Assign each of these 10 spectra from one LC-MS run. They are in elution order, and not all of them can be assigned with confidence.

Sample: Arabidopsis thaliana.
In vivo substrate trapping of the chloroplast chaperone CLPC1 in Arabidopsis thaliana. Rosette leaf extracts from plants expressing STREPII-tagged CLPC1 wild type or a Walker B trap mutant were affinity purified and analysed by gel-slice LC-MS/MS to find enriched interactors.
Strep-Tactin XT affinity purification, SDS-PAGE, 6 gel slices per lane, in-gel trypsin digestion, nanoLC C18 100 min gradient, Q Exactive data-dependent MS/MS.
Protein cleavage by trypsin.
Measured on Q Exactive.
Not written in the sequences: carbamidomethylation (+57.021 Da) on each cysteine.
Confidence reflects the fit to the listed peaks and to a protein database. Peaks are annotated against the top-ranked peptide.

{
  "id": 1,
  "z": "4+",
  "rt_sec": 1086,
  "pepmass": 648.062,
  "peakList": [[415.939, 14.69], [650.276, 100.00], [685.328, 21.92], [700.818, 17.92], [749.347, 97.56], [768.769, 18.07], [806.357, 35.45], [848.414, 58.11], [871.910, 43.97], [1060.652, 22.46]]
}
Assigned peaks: 650.276 = y6 | 749.347 = y7 +V | 848.414 = y8 +V | 685.328 = b6 | 806.357 = b16-NH3(2+)
Rank 1: RGDEQVKEESGANNGGLVVSGDESR
Probability: 60%
Runners-up: none of these, probability 40%

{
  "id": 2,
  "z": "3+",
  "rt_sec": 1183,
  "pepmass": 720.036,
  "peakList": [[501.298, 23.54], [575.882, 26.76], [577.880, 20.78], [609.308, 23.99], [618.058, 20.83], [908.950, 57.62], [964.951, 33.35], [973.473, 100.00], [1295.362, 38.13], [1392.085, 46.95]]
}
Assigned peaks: 501.298 = y4 | 908.950 = y16(2+) | 973.473 = y17(2+) +E | 964.951 = y17-NH3(2+)
Rank 1: VIEADSNIEKNDSLEPEKK
Probability: 60%
Runners-up: none of these, probability 40%

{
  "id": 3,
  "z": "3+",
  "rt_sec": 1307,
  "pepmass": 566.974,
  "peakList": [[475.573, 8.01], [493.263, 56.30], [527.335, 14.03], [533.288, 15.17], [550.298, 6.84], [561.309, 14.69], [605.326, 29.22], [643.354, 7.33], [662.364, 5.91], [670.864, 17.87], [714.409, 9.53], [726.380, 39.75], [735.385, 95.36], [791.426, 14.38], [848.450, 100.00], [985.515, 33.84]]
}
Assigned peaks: 605.326 = y5 | 791.426 = y7 +SV | 848.450 = y8 +G | 985.515 = y9 +H | 493.263 = y9(2+) | 670.864 = y12(2+) +ELL | 735.385 = y13(2+) +E | 533.288 = y14(3+) +K | 714.409 = b6 | 726.380 = y13-H2O(2+)
Rank 1: TKEELLHGSVSEITR
Probability: 90%
Molecular formula: C72H123N21O26
Backbone bonds with an ion: 7 of 14
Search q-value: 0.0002
Order not fixed by the main ion series: E4-L6, S9-V10, S11-R15

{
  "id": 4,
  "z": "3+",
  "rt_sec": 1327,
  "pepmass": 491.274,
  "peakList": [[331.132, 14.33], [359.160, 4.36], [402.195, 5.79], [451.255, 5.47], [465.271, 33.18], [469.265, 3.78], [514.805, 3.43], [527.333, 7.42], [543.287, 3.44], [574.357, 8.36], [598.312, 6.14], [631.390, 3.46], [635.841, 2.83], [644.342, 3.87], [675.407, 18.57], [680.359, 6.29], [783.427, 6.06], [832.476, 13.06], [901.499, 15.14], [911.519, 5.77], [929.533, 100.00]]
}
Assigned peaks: 832.476 = y7 | 929.533 = y8 +P | 465.271 = y8(2+) | 644.342 = y11(2+) +TEQ | 543.287 = b5 | 911.519 = y8-H2O | 635.841 = y11-NH3(2+)
Rank 1: ALTEQPMLSGRLR
Probability: 90%
Molecular formula: C62H110N20O19S
Backbone bonds with an ion: 3 of 12
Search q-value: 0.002
Order not fixed by the main ion series: A1-L2, T3-Q5, M7-R13

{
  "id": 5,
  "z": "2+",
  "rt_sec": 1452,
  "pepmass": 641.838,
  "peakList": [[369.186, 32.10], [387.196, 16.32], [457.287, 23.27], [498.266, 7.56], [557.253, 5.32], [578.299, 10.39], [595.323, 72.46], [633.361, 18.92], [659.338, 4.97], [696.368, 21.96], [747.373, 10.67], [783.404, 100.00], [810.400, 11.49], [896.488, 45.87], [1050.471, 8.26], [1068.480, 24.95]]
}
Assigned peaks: 498.266 = y4 | 595.323 = y5 +P | 696.368 = y6 +T | 783.404 = y7 +S | 896.488 = y8 +I | 578.299 = y5-NH3
Rank 1: DASLISTPPPER
Probability: 90%
Molecular formula: C55H91N15O20
Backbone bonds with an ion: 5 of 11
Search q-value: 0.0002
Order not fixed by the main ion series: D1-L4, P9-R12

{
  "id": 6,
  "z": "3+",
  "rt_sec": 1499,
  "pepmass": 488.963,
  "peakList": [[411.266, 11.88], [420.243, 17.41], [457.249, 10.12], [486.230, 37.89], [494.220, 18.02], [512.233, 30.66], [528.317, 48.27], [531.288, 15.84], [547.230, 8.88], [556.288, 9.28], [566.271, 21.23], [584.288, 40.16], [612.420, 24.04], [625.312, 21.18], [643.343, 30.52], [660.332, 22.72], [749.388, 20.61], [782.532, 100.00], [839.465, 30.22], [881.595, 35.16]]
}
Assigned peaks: 612.420 = y5 | 782.532 = y7 +GL | 881.595 = y8 +V | 584.288 = b5 | 566.271 = b5-H2O | 556.288 = a5
Rank 1: HSPYVVGLLRPVK
Probability: 90%
Molecular formula: C69H113N19O16
Backbone bonds with an ion: 3 of 12
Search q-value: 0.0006
Order not fixed by the main ion series: H1-V5, G7-L8, L9-K13

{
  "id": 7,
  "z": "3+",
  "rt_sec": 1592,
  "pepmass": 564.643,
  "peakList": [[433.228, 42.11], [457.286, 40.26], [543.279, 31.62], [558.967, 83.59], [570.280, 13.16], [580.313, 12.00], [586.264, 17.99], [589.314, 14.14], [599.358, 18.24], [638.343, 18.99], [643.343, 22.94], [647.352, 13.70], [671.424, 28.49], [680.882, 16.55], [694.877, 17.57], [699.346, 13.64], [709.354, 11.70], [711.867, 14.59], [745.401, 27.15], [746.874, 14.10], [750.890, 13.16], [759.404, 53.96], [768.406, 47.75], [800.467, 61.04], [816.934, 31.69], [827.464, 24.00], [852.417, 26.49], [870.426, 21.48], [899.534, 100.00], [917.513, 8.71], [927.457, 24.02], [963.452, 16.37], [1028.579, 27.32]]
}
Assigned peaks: 580.313 = y4 | 709.354 = y5 +E | 433.228 = y6(2+) +R | 647.352 = y10(2+) | 711.867 = y11(2+) +E | 768.406 = y12(2+) +I | 599.358 = b5 | 827.464 = b7 +ID | 638.343 = b10(2+) +REY | 694.877 = b11(2+) +L | 759.404 = b12(2+) +E | 963.452 = y7-NH3 | 750.890 = b12-NH3(2+) | 558.967 = precursor-NH3(3+)
Rank 1: RIESLIDREYLER
Probability: 99%
Molecular formula: C73H122N22O24
Backbone bonds with an ion: 10 of 12
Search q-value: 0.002
Order not fixed by the main ion series: S4-L5, I6-D7

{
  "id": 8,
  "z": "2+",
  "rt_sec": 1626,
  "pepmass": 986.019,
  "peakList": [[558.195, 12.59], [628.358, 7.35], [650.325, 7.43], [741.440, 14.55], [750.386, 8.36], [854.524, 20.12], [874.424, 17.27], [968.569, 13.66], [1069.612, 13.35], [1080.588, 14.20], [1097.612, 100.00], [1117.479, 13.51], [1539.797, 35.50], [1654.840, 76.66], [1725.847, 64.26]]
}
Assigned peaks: 874.424 = y8 | 628.358 = b5 | 741.440 = b6 +L | 854.524 = b7 +I | 968.569 = b8 +N | 1097.612 = b9 +E | 1539.797 = b13 | 1725.847 = b15 +DA | 1080.588 = b9-NH3 | 1069.612 = a9
Rank 1: RFQPVLINEPSEEDAVK
Probability: 99%
Molecular formula: C87H139N23O29
Backbone bonds with an ion: 7 of 16
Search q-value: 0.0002
Order not fixed by the main ion series: R1-V5, P10-E13, D14-A15, V16-K17

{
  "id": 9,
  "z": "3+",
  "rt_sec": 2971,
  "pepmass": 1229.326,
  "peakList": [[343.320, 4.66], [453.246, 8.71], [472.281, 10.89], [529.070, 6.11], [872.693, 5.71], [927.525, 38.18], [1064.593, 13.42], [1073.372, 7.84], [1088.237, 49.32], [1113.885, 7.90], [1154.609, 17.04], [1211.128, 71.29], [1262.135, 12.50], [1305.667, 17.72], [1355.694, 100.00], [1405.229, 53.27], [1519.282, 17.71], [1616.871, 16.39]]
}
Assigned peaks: 927.525 = y8 | 1064.593 = y9 +H | 1211.128 = y21(2+) | 1355.694 = y24(2+) +TST | 1405.229 = y25(2+) +V | 453.246 = int(PQNL)
Rank 1: LIPTPQNLVTSTPLTTTYESFFGLHPLSQVLDR
Probability: 60%
Runners-up: none of these, probability 40%

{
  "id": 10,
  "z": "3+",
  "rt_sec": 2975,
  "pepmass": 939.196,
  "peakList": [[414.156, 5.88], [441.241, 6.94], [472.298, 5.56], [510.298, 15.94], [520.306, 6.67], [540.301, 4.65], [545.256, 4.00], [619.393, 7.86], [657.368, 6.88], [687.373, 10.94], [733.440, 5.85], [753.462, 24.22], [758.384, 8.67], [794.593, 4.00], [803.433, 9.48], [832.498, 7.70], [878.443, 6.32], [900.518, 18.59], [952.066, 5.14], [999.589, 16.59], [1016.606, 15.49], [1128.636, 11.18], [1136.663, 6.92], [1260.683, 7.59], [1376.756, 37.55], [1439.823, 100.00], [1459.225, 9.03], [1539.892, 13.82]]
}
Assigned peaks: 753.462 = y7 | 900.518 = y8 +F | 999.589 = y9 +V | 1128.636 = y10 +E | 1439.823 = y13 +PTL | 545.256 = b6 | 1376.756 = b14 | 414.156 = b5-H2O | 1260.683 = b13-NH3 | 540.301 = int(PTLEV) | 687.373 = int(PTLEVF)
Rank 1: SDASALNVGVLHLVPTLEVFPLLADPK
Probability: 60%
Runners-up: none of these, probability 40%